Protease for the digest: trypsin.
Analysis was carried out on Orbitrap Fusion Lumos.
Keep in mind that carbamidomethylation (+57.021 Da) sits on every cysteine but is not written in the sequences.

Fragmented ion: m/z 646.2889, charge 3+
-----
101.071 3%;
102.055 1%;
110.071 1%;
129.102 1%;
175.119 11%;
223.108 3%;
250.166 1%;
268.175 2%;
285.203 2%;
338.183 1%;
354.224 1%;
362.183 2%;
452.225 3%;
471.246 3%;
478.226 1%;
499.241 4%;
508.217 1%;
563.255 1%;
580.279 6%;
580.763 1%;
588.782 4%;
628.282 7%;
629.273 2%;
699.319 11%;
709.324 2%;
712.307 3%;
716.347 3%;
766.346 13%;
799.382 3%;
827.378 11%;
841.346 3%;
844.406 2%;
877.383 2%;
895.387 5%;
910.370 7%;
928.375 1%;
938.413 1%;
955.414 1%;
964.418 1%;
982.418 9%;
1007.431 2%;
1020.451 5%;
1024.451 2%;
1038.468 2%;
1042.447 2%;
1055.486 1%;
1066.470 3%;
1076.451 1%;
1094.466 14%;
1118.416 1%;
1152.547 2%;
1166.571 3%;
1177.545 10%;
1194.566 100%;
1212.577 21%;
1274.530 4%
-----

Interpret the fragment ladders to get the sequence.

The precursor at m/z 646.2889, charge 3+, has a neutral mass of 1935.845 Da.

y series, read from the C-terminus, starting from water plus a proton (19.018):
y1 175.119: +156.101 = R
y2 338.183: +163.064 = Y
y3 452.225: +114.042 = N
y4 580.279: +128.054 = Q
y5 709.324: +129.045 = E
y6 766.346: +57.022 = G
y7 895.387: +129.041 = E
y8 982.418: +87.031 = S
Gap between the last y ion and the whole peptide (MH+): 954.43 = a gap, not read here

b series, N-terminal end first, starting from the mass of a proton (1.007):
b ion 362.183: +361.176 = a gap, not read here
b ion 499.241: +137.058 = H
b ion 628.282: +129.041 = E
b ion 699.319: +71.037 = A
b ion 827.378: +128.059 = Q

From b 827.378, y 982.418 and the neutral mass: 128.06 = Q

Reading, N- to C-terminus: <gap 361.176>HEAQQSEGEQNYR (unresolved stretches are given as masses).

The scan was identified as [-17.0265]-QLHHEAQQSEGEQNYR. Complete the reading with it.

361.176 = [-17.0265]-QLH (calculated 361.175)
Whole peptide: calculated 1935.846 Da, measured 1935.845.

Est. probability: 99%
Peak identities:
101.071,imm. Q
102.055,imm. E
110.071,imm. H
175.119,y1+
338.183,y2+
362.183,b3+
452.225,y3+
471.246,a4+
478.226,b8++
499.241,b4+
563.255,y4-NH3+
580.279,y4+
628.282,b5+
699.319,b6+
709.324,y5+
766.346,y6+
799.382,a7+
827.378,b7+
877.383,y7-H2O+
895.387,y7+
938.413,b8-NH3+
964.418,y8-H2O+
982.418,y8+
1024.451,b9-H2O+